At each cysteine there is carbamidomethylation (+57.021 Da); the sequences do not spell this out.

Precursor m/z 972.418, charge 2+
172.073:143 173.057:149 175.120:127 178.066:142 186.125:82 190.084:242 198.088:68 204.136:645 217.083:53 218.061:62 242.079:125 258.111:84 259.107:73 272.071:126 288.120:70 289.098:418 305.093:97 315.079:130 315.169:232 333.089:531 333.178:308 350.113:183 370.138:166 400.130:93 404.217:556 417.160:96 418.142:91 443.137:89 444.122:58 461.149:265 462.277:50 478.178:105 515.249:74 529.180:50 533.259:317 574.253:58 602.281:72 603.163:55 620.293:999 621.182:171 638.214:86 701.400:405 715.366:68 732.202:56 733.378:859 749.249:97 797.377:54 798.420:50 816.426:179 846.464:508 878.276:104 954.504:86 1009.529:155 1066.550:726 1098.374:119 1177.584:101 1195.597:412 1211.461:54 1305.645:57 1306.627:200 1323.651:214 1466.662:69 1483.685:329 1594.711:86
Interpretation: DGCQCQEGYILSEAEGK (confidence 99%)
Modified residues: only the fixed ones
Calculated mass: 1942.8037 Da
Neutral mass: 1942.821 Da
Stretches of unproven order: D1-G2, G16-K17
Interpreted peaks: [(204.136, "y2"), (333.178, "y3"), (404.217, "y4"), (533.259, "y5"), (620.293, "y6"), (733.378, "y7"), (846.464, "y8"), (1009.529, "y9"), (1066.550, "y10"), (1195.597, "y11"), (1323.651, "y12"), (1483.685, "y13"), (173.057, "b2"), (333.089, "b3"), (461.149, "b4"), (621.182, "b5"), (878.276, "b7"), (1098.374, "b9"), (1211.461, "b10"), (186.125, "y2-18"), (315.169, "y3-18"), (515.249, "y5-18"), (602.281, "y6-18"), (715.366, "y7-18"), (1177.584, "y11-18"), (1305.645, "y12-18"), (1306.627, "y12-17"), (1466.662, "y13-17"), (1594.711, "y14-17"), (797.377, "y14-18(2+)"), (315.079, "b3-18"), (443.137, "b4-18"), (444.122, "b4-17"), (305.093, "a3"), (217.083, "internal-SE"), (218.061, "internal-GC"), (258.111, "internal-QE"), (288.120, "internal-SEA"), (289.098, "internal-CQ"), (400.130, "internal-CQE-18"), (417.160, "internal-QCQ"), (418.142, "internal-CQE")]

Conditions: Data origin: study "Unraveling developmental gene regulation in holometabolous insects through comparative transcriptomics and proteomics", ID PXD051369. This one is from Bombyx mori. Conditions of this sample: material: whole animal; time: egg, freshly laid (white); stage: egg. Digestion was done with trypsin. Precursors were fragmented using HCD; instrument: Orbitrap Exploris 480.